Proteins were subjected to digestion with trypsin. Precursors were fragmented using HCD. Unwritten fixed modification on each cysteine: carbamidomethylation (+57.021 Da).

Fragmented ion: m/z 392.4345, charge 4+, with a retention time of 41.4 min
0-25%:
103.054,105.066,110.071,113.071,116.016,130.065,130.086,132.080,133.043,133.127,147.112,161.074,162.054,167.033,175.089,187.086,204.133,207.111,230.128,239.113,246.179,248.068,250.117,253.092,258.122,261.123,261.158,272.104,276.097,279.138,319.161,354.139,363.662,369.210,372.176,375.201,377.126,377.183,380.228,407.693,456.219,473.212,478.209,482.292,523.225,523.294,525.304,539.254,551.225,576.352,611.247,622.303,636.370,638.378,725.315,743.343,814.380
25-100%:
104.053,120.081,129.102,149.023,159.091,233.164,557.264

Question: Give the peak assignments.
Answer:
immonium M	104.053
immonium H	110.071
immonium F	120.081
y1-H2O	129.102
y1-NH3	130.086
immonium C(cam)	133.043
y1	147.112
immonium W	159.091
y2	204.133
AW-CO internal	230.128
TH internal	239.113
SC internal	248.068
HD internal	253.092
AW internal	258.122
y5(2+)	279.138
y3	319.161
THD internal	354.139
y6-NH3(2+)	363.662
y6(2+)	372.176
y7(2+)	407.693
y4	456.219
y8(2+)	473.212
y5-H2O	539.254
y5	557.264
b5	622.303
y12-H2O(2+)	725.315
y6	743.343
y7	814.380

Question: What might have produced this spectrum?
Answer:
#1 VKFSCMAWTHDGK 99%

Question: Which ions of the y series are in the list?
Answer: y1, y2, y3, y4, y5, y6, y7 and y8.

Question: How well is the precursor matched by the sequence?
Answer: m/z (calc) = 392.4353; error = -1.9 ppm.

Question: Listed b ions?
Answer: b5.

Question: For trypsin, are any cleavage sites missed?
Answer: 1 missed: after K2.